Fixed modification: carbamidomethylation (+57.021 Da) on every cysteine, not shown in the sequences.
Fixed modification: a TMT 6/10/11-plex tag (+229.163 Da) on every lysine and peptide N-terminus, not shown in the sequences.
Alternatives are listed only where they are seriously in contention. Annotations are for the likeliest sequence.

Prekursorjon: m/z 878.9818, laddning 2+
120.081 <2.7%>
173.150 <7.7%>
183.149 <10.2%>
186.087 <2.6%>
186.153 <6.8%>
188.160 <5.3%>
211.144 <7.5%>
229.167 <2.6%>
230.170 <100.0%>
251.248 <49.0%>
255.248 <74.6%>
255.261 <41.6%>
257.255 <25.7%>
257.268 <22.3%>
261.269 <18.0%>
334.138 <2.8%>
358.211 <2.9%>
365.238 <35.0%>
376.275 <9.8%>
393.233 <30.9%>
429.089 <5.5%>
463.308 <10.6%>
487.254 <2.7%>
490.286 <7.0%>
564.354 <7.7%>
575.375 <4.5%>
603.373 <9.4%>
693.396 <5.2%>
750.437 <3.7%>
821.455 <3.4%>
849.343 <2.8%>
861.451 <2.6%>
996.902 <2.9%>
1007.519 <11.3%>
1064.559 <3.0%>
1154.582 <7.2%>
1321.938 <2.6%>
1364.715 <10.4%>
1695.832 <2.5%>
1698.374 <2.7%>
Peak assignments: y1 +K 376.275 | y2 +S 463.308 | y3 +T 564.354 | y4 +E 693.396 | y5 +Q 821.455 | y7 +EG 1007.519 | y8 +F 1154.582 | y10 +PI 1364.715 | b1 +Y 393.233 | b2 +P 490.286 | b3 +I 603.373 | b4 +F 750.437 | b7 +EGQ 1064.559 | y6-NH3 861.451 | a1 365.238 | a3 575.375 | int(FEG) 334.138 | int(PIF) 358.211 | int(PIFE) 487.254 | immonium F 120.081 | tag ion 230.170
Rank 1: YPIFEGQETSK (prob. 99%)
Modifications: only the fixed ones; Formula: C75[13C]8H127N15[15N]2O24; Mass error: +2.4 ppm; Matched intensity: 48%; Cleavages seen: 9 of 10; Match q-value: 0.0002; Source protein: Glycine--tRNA ligase (A0A3Q2CK21); Taxon: Cyprinodon variegatus; Neutral mass: 1755.949 Da

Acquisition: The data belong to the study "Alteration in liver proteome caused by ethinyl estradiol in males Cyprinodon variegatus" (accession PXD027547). Derived from Cyprinodon variegatus. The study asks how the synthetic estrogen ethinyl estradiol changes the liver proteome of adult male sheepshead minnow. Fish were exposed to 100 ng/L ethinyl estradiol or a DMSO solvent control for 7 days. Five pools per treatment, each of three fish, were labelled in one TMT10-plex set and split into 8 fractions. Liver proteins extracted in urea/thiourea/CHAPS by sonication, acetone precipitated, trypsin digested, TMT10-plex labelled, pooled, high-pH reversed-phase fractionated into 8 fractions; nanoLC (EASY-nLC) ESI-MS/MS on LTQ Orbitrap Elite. Sample details: run type: fraction series; material: liver; sex: male; TMT mix: 5 ethinyl estradiol 100 ng/L pools and 5 solvent control (DMSO) pools; time: 7 days exposure. The proteins were cleaved with trypsin. Spectra were acquired on LTQ Orbitrap Elite.